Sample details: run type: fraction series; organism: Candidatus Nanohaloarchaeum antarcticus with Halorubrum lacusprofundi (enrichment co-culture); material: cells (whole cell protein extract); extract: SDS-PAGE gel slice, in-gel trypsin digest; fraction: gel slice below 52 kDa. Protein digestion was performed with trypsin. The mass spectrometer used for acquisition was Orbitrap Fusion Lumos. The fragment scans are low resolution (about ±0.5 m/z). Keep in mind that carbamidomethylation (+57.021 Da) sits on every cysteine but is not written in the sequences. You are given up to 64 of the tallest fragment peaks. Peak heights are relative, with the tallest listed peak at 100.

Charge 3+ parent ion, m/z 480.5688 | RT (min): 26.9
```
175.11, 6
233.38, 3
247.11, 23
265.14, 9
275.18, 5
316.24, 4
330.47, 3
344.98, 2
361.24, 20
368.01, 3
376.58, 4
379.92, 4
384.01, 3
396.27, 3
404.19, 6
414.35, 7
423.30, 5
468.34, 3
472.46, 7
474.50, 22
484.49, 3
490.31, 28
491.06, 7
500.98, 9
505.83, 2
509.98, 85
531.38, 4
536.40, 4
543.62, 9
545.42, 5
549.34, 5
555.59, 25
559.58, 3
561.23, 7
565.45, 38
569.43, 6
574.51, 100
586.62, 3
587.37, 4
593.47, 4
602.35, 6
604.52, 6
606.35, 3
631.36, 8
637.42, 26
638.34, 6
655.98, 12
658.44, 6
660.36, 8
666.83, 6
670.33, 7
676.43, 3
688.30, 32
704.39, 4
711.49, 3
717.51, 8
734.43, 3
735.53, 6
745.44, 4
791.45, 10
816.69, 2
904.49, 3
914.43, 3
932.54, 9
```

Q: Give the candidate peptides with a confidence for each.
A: EYEARGPFESVR
Reliability: 0.99

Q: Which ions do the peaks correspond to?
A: 175.11 y1, 247.11 b4^2, 265.14 a2, 275.18 b2-18, 361.24 y3, 396.27 y7^2, 404.19 b3-18, 474.50 y8^2, 490.31 y4, 500.98 y9-18^2, 509.98 y9^2, 565.45 y10-18^2, 574.51 y10^2, 631.36 b5-18, 637.42 y5, 638.34 y5 M+1, 655.98 y11^2, 688.30 b6-18, 734.43 y6, 791.45 y7, 932.54 b8-18

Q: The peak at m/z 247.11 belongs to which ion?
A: The signal at m/z 247.11 is annotated b4^2: the first 4 residues (EYEA), charge 2+.

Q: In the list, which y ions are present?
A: y1, y3, y4, y5, y6, y7, y8, y9, y10 and y11.